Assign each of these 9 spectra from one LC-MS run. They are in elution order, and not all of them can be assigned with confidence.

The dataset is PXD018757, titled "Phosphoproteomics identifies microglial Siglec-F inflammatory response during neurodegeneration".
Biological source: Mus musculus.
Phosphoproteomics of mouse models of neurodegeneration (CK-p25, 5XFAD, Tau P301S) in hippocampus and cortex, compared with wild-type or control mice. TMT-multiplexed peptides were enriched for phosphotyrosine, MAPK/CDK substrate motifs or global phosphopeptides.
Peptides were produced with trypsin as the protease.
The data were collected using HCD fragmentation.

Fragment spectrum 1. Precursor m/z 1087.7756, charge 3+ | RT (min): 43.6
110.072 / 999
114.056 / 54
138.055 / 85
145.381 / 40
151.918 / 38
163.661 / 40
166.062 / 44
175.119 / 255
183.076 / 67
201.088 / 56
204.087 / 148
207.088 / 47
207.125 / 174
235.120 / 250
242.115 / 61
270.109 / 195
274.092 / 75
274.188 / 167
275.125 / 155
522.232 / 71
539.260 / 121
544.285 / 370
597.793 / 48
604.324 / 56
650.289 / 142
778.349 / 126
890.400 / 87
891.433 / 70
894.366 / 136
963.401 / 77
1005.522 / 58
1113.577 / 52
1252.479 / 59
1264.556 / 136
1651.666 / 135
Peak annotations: 175.119 [y1 +R]; 274.188 [y2 +V]; 114.056 [b1 +[Acetyl]-A]; 201.088 [b2 +S]; 522.232 [b5 +SPH]; 650.289 [b6 +Q]; 778.349 [b7 +Q]; 891.433 [b8 +L]; 544.285 [y5-H3PO4]; 890.400 [y9-H3PO4]; 1252.479 [y12-H3PO4]; 183.076 [b2-H2O]; 270.109 [b3-H2O]; 207.125 [int. PH-CO]; 235.120 [int. PH]; 275.125 [int. HH]; 604.324 [int. PHQQL]; 110.072 [Imm-H]
Likeliest peptide: [Acetyl]-ASSPHQQLLHHHS[Phospho]TEVSC[Carbamidomethyl]DSSGDSNS[Phospho]VR
P(correct): 0.25
Also possible: [Acetyl]-ASSPHQQLLHHHST[Phospho]EVSC[Carbamidomethyl]DSSGDSNS[Phospho]VR (0.20); [Acetyl]-ASSPHQQLLHHHS[Phospho]TEVSC[Carbamidomethyl]DSSGDS[Phospho]NSVR (0.15); [Acetyl]-ASSPHQQLLHHHST[Phospho]EVSC[Carbamidomethyl]DSSGDS[Phospho]NSVR (0.10); none of these (0.30)
Localization is not certain.
Measured neutral mass: 3260.305 Da

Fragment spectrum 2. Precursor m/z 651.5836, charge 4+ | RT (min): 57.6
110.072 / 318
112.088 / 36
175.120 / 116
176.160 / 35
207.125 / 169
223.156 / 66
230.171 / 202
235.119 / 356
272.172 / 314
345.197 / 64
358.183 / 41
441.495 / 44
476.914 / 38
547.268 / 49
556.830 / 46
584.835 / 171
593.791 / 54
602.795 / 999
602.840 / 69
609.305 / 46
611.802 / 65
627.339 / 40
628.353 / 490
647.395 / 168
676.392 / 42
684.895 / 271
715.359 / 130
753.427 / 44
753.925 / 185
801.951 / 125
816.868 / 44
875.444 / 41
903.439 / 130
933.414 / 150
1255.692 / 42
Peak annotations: 647.395 [y4]; 584.835 [y10^2+]; 1255.692 [y11 +S]; 628.353 [y11^2+]; 684.895 [y12^2+ +I]; 753.427 [y13^2+ +H]; 801.951 [y14^2+ +P]; 223.156 [y2-H2O^2+]; 715.359 [b7-H3PO4]; 903.439 [b9-H3PO4]; 110.072 [Imm-H]; 112.088 [Imm-R-NH3]; 230.171 [cleaved tag]
Likeliest peptide: [TMT6plex]-S[Phospho]GTGSGGSTPHISGPGPGRPSSK[TMT6plex]
P(correct): 0.35
Also possible: [TMT6plex]-SGTGS[Phospho]GGSTPHISGPGPGRPSSK[TMT6plex] (0.30); [TMT6plex]-SGT[Phospho]GSGGSTPHISGPGPGRPSSK[TMT6plex] (0.20)
Localization is not certain.
Measured neutral mass: 2602.305 Da

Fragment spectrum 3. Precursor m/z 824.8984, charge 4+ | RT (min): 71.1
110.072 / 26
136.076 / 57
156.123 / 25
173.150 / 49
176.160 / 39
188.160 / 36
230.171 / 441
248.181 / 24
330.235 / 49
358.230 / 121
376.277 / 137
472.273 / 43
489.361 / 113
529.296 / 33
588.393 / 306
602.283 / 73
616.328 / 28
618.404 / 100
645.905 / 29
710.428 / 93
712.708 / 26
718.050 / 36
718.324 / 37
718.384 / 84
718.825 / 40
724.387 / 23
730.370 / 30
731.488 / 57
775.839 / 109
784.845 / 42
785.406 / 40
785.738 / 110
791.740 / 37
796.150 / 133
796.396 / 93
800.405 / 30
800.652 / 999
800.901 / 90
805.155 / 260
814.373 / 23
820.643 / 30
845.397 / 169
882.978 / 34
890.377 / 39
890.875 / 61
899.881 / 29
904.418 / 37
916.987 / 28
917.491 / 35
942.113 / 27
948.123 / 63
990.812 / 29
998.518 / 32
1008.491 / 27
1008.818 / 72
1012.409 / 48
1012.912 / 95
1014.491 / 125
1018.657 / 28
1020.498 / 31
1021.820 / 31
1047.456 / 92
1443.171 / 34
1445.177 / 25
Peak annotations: 376.277 [y1 +K[TMT6plex]]; 489.361 [y2 +L]; 618.404 [y3 +E]; 731.488 [y4 +I]; 588.393 [y6^2+ +SK[TMT6plex]]; 645.905 [y7^2+ +D]; 710.428 [y8^2+ +E]; 358.230 [b1 +[TMT6plex]-Q]; 472.273 [b2 +N]; 529.296 [b3 +G]; 616.328 [b4 +S]; 730.370 [b5 +N]; 845.397 [b6 +D]; 1047.456 [b8 +SD]; 602.283 [b9^2+ +R]; 916.987 [y12-H3PO4^2+]; 998.518 [y13-H3PO4^2+]; 718.324 [b11-H3PO4^2+]; 775.839 [b12-H3PO4^2+]; 890.377 [b14-H3PO4^2+]; 1012.409 [b16-H3PO4^2+]; 330.235 [a1]; 800.405 [p-H3PO4^4+]; 820.643 [p-NH3^4+]; 136.076 [Imm-Y]; 230.171 [cleaved tag]; 718.825 [b11-H3PO4^2+ M+1]; 890.875 [b14-H3PO4^2+ M+1]; 917.491 [y12-H3PO4^2+ M+1]; 1012.912 [b16-H3PO4^2+ M+1]
Likeliest peptide: [TMT6plex]-QNGSNDSDRYS[Phospho]DNDEDSK[TMT6plex]IELK[TMT6plex]
P(correct): 0.99
Modified residues: a TMT 6/10/11-plex tag on the N-terminus, phosphorylation on S11, a TMT 6/10/11-plex tag on K18 and a TMT 6/10/11-plex tag on K22
Precursor mass error: +5.9 ppm
Explained intensity: 48%
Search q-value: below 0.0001
Measured neutral mass: 3295.564 Da
Residues whose order the peaks leave open: S7-D8, Y10-D14, S17-K18

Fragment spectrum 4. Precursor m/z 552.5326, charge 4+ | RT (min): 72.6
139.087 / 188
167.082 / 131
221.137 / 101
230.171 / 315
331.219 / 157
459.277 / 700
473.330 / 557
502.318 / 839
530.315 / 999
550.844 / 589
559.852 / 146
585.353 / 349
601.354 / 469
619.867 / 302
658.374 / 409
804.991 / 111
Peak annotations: 473.330 [y2 +PK[TMT6plex]]; 331.219 [b1 +[TMT6plex]-T]; 459.277 [b2 +Q]; 530.315 [b3 +A]; 601.354 [b4 +A]; 658.374 [b5 +G]; 550.844 [y8-H3PO4^2+]; 502.318 [a3]; 230.171 [cleaved tag]
Likeliest peptide: [TMT6plex]-TQAAGPSS[Phospho]PPRPPT[Phospho]PK[TMT6plex]
P(correct): 0.70
Also possible: [TMT6plex]-TQAAGPS[Phospho]SPPRPPT[Phospho]PK[TMT6plex] (0.15); [TMT6plex]-TQAAGPS[Phospho]S[Phospho]PPRPPTPK[TMT6plex] (0.05)
Localization is not certain.
Measured neutral mass: 2206.101 Da

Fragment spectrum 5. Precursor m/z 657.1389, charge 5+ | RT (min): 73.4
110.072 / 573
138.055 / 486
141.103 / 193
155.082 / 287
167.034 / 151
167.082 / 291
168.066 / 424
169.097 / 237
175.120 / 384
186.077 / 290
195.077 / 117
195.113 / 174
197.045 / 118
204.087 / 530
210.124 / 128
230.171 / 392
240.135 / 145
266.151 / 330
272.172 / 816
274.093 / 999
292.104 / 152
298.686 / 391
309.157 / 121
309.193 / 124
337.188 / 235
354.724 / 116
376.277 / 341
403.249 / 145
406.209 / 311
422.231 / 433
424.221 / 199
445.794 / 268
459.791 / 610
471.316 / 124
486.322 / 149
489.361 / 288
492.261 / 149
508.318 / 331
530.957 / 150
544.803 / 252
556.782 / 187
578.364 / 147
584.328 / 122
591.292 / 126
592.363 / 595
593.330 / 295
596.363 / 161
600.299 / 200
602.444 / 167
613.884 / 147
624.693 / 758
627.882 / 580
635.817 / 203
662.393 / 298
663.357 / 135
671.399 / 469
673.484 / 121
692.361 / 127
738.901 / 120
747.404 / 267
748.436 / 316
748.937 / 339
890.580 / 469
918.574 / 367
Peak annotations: 175.120 [y1 +R]; 272.172 [y2 +P]; 596.363 [y5 +PRA]; 298.686 [y5^2+]; 354.724 [b5^2+]; 403.249 [b6^2+ +P]; 918.574 [b7 +L]; 459.791 [b7^2+]; 508.318 [b8^2+ +P]; 592.363 [b10^2+ +PA]; 627.882 [b11^2+ +A]; 671.399 [b12^2+ +S]; 748.436 [b14^2+ +PG]; 544.803 [y11-H3PO4^2+]; 593.330 [y12-H3PO4^2+]; 662.393 [b12-H2O^2+]; 890.580 [a7]; 240.135 [int. PAA]; 266.151 [int. APP]; 337.188 [int. PPAA]; 424.221 [int. PPAAS]; 230.171 [cleaved tag]; 748.937 [b14^2+ M+1]
Likeliest peptide: [TMT6plex]-RAPPGPLPPAASPGPPAAS[Phospho]PPAAPSS[Phospho]PRAPR
P(correct): 0.75
Also possible: [TMT6plex]-RAPPGPLPPAAS[Phospho]PGPPAASPPAAPSS[Phospho]PRAPR (0.10); none of these (0.15)
Localization is not certain.
Measured neutral mass: 3280.658 Da

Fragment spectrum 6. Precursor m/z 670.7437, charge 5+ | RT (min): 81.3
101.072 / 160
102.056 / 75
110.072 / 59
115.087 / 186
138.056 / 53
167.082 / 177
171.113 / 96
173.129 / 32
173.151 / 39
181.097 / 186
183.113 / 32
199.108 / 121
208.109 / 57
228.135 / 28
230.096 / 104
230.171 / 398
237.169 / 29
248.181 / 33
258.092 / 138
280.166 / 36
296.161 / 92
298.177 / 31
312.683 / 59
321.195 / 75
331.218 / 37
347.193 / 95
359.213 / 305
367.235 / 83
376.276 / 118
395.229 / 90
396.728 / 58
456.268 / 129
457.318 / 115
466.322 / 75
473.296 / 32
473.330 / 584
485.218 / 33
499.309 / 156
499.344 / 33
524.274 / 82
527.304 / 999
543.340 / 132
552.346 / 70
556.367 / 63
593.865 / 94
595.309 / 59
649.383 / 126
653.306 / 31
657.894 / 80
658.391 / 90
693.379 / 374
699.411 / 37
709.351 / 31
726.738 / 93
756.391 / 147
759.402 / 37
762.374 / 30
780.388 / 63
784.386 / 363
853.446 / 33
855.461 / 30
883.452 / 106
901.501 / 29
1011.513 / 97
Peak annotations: 376.276 [y1 +K[TMT6plex]]; 473.330 [y2 +P]; 237.169 [y2^2+]; 359.213 [b1 +[TMT6plex]-E]; 456.268 [b2 +P]; 527.304 [b3 +A]; 784.386 [b5 +PC[Carbamidomethyl]]; 883.452 [b6 +V]; 1011.513 [b7 +Q]; 556.367 [y3-H3PO4]; 457.318 [y4-H3PO4^2+]; 543.340 [y6-H3PO4^2+]; 593.865 [y7-H3PO4^2+]; 657.894 [y8-H3PO4^2+]; 331.218 [a1]; 499.309 [a3]; 756.391 [a5]; 855.461 [a6]; 171.113 [int. PT-CO]; 181.097 [int. PT-H2O]; 199.108 [int. PT]; 228.135 [int. VQ]; 230.096 [int. PC[Carbamidomethyl]-CO]; 258.092 [int. PC[Carbamidomethyl]]; 280.166 [int. PTV-H2O]; 296.161 [int. PPT]; 298.177 [int. PTV]; 395.229 [int. PPTV]; 473.296 [int. DK[TMT6plex]]; 485.218 [int. PC[Carbamidomethyl]VQ]; 524.274 [int. PPTVE]; 595.309 [int. PPTVEA]; 653.306 [int. PAPC[Carbamidomethyl]VQ]; 101.072 [Imm-Q]; 102.056 [Imm-E]; 230.171 [cleaved tag]; 658.391 [y8-H3PO4^2+ M+1]
Likeliest peptide: [TMT6plex]-EPAPC[Carbamidomethyl]VQPPTVEANAM[Oxidation]QTGDK[TMT6plex]T[Phospho]PK[TMT6plex]
P(correct): 0.80
Also possible: [TMT6plex]-EPAPC[Carbamidomethyl]VQPPTVEANAM[Oxidation]QT[Phospho]GDK[TMT6plex]TPK[TMT6plex] (0.15)
Localization is not certain.
Measured neutral mass: 3348.682 Da

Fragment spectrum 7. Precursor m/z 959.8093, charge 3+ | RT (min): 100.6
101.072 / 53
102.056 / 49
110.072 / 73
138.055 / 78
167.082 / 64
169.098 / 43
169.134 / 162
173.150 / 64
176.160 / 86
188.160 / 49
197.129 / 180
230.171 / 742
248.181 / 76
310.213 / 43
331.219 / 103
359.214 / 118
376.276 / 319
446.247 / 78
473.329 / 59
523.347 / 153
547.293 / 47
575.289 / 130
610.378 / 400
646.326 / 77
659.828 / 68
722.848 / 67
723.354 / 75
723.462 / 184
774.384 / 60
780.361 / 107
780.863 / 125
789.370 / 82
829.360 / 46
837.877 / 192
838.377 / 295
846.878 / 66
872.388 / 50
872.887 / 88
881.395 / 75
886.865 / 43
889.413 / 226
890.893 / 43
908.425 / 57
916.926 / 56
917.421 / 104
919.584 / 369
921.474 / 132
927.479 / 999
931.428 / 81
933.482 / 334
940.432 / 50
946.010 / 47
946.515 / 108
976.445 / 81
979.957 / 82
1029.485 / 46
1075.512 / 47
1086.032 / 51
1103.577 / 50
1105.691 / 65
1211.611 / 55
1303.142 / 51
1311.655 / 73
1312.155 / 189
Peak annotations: 376.276 [y1 +K[TMT6plex]]; 523.347 [y2 +F]; 610.378 [y3 +S]; 723.462 [y4 +I]; 919.584 [y6 +PV]; 1105.691 [y8 +SV]; 359.214 [b1 +[TMT6plex]-E]; 446.247 [b2 +S]; 575.289 [b3 +E]; 646.326 [b4 +A]; 774.384 [b5 +Q]; 889.413 [b6 +D]; 976.445 [b7 +S]; 1075.512 [b8 +V]; 659.828 [b10^2+ +SR]; 886.865 [b14^2+]; 946.010 [y16-H3PO4^2+]; 872.388 [b6-NH3]; 722.848 [b12-H3PO4^2+]; 780.361 [b13-H3PO4^2+]; 837.877 [b14-H3PO4^2+]; 881.395 [b15-H3PO4^2+]; 331.219 [a1]; 547.293 [a3]; 310.213 [int. PVI]; 101.072 [Imm-Q]; 102.056 [Imm-E]; 230.171 [cleaved tag]; 723.354 [b12-H3PO4^2+ M+1]; 780.863 [b13-H3PO4^2+ M+1]; 838.377 [b14-H3PO4^2+ M+1]
Likeliest peptide: [TMT6plex]-ESEAQDSVSRGS[Phospho]DDSVPVISFK[TMT6plex]
P(correct): 0.85
Also possible: [TMT6plex]-ESEAQDSVS[Phospho]RGSDDSVPVISFK[TMT6plex] (0.10)
Localization is not certain.
Modified residues: a TMT 6/10/11-plex tag on the N-terminus, phosphorylation on S12 and a TMT 6/10/11-plex tag on K22
Precursor mass error: +7.4 ppm
Explained intensity: 54%
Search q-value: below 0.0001
Measured neutral mass: 2876.406 Da
Residues whose order the peaks leave open: S9-R10, G11-D14, S15-V16, P17-V18

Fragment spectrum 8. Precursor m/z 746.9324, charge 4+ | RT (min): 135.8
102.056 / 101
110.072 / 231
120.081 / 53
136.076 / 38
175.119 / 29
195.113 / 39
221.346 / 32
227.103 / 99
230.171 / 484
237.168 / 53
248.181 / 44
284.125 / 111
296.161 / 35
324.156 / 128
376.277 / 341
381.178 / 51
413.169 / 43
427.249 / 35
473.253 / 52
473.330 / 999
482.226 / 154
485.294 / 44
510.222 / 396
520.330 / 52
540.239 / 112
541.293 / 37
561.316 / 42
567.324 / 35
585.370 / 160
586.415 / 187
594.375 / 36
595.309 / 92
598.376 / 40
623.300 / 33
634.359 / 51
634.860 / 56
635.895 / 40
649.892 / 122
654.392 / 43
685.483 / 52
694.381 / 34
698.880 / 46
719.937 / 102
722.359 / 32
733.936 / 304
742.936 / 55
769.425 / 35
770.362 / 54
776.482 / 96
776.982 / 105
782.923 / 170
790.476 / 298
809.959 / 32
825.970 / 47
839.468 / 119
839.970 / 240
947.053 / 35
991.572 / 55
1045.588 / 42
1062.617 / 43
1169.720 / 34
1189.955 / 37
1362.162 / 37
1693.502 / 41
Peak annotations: 376.277 [y1 +K[TMT6plex]]; 473.330 [y2 +P]; 237.168 [y2^2+]; 586.415 [y3 +L]; 685.483 [y4 +V]; 654.392 [y10^2+]; 634.359 [b7^2+]; 698.880 [b8^2+ +E]; 782.923 [b10^2+ +PA]; 839.468 [b11^2+ +L]; 485.294 [b3-H3PO4]; 598.376 [b4-H3PO4]; 585.370 [b7-H3PO4^2+]; 649.892 [b8-H3PO4^2+]; 733.936 [b10-H3PO4^2+]; 790.476 [b11-H3PO4^2+]; 195.113 [int. PP]; 227.103 [int. EP]; 284.125 [int. PEG]; 324.156 [int. PPE]; 381.178 [int. PPEG]; 413.169 [int. DEPA]; 510.222 [int. PPEGE]; 102.056 [Imm-E]; 230.171 [cleaved tag]; 634.860 [b7^2+ M+1]; 839.970 [b11^2+ M+1]
Likeliest peptide: [TMT6plex]-SVS[Phospho]LVK[TMT6plex]DEPALPPEGELVLPK[TMT6plex]
P(correct): 0.65
Also possible: [TMT6plex]-S[Phospho]VSLVK[TMT6plex]DEPALPPEGELVLPK[TMT6plex] (0.35)
Localization is not certain.
Measured neutral mass: 2983.700 Da

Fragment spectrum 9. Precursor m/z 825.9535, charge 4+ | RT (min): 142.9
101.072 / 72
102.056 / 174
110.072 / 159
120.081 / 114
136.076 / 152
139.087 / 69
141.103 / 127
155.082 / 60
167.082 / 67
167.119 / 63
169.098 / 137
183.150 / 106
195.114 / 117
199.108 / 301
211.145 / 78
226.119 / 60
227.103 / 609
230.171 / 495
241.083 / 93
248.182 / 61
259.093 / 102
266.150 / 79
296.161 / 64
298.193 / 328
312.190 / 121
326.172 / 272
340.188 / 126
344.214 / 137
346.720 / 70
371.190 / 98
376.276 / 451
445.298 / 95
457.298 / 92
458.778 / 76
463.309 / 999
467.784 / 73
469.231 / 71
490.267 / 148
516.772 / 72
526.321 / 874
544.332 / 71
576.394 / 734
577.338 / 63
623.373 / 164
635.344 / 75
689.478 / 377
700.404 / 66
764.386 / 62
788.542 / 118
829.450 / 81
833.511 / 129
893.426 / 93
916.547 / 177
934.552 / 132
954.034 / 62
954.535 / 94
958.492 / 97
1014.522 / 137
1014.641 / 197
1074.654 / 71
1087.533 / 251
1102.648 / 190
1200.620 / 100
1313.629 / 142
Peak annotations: 376.276 [y1 +K[TMT6plex]]; 463.309 [y2 +S]; 576.394 [y3 +L]; 689.478 [y4 +L]; 788.542 [y5 +V]; 1014.641 [y7 +PE]; 954.034 [y15^2+]; 344.214 [b1 +[TMT6plex]-N]; 457.298 [b2 +L]; 1200.620 [b9]; 445.298 [y2-H2O]; 526.321 [b3-H3PO4]; 623.373 [b4-H3PO4]; 833.511 [b6-H3PO4]; 934.552 [b7-H3PO4]; 1014.522 [b7-H2O]; 1102.648 [b9-H3PO4]; 141.103 [int. PA-CO]; 167.119 [int. PP-CO]; 169.098 [int. PA]; 183.150 [int. PL-CO]; 195.114 [int. PP]; 199.108 [int. TP]; 211.145 [int. PL]; 227.103 [int. EP]; 241.083 [int. EE-H2O]; 259.093 [int. EE]; 266.150 [int. PAP]; 296.161 [int. PPT]; 312.190 [int. PLT]; 326.172 [int. PEV]; 340.188 [int. PLE]; 469.231 [int. PLEE]; 490.267 [int. PPPPT]; 577.338 [int. PPLTPA]; 635.344 [int. PPTPLE]; 102.056 [Imm-E]; 230.171 [cleaved tag]; 954.535 [y15^2+ M+1]
Likeliest peptide: [TMT6plex]-NLS[Phospho]PPLTPAPPPPTPLEEEPEVLLSK[TMT6plex]
P(correct): 0.99
Modified residues: a TMT 6/10/11-plex tag on the N-terminus, phosphorylation on S3 and a TMT 6/10/11-plex tag on K26
Precursor mass error: +4.2 ppm
Explained intensity: 76%
Measured neutral mass: 3299.785 Da
Residues whose order the peaks leave open: S3-A9, P12-E19, P20-E21